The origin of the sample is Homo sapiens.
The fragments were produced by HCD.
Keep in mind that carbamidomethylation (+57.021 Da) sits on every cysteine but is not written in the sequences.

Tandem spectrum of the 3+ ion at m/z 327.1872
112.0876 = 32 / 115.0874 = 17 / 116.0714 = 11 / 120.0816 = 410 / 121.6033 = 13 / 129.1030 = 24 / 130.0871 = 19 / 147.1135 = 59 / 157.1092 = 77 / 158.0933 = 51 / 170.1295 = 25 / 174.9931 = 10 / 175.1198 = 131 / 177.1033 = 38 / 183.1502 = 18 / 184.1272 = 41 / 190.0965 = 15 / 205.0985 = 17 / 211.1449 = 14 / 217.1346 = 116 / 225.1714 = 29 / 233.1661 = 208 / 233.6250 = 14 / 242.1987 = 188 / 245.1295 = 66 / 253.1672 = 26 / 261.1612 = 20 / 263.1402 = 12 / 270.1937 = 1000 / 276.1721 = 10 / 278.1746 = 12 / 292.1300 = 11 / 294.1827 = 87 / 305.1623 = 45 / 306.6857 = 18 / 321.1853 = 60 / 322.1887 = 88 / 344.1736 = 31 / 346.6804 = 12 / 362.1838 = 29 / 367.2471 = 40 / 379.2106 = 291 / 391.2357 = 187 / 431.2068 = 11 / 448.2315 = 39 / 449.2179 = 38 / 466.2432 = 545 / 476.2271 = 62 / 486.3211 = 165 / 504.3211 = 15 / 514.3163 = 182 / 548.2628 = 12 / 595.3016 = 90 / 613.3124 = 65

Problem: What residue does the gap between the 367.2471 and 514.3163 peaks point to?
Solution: For a gap of 147.0692, the match is phenylalanine (F), with residue mass 147.0684.

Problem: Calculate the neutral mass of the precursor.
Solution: 978.540 Da, the result of (m/z minus 1.00728) times 3.

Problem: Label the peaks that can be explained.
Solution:
imm R-NH3	112.09
imm F	120.08
y1-H2O	157.11
y1-NH3	158.09
y1	175.12
internal GF-CO	177.10
internal LP-CO	183.15
b3²⁺	184.13
internal GF	205.10
internal LP	211.14
internal PF-CO	217.13
y4²⁺	233.63
a2	242.20
internal PF	245.13
b2-NH3	253.17
b2	270.19
internal FSG	292.13
y2-NH3	305.16
precursor-H2O³⁺	321.19
y2	322.19
y6-H2O²⁺	346.68
y3-NH3	362.18
b3	367.25
y3	379.21
y4-H2O	448.23
y4-NH3	449.22
y4	466.24
a4	486.32
b4	514.32
y5-H2O	595.30
y5	613.31

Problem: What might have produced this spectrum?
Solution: RLPFSGFR (prob. 99%)

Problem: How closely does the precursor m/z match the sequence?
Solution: The error is -0.2 ppm relative to the theoretical m/z of 327.1873.

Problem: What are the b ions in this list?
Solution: b2, b3 and b4.

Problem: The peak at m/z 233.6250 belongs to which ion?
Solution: The annotation at m/z 233.6250 is y4²⁺, which stands for the last 4 residues (SGFR), charge 2+.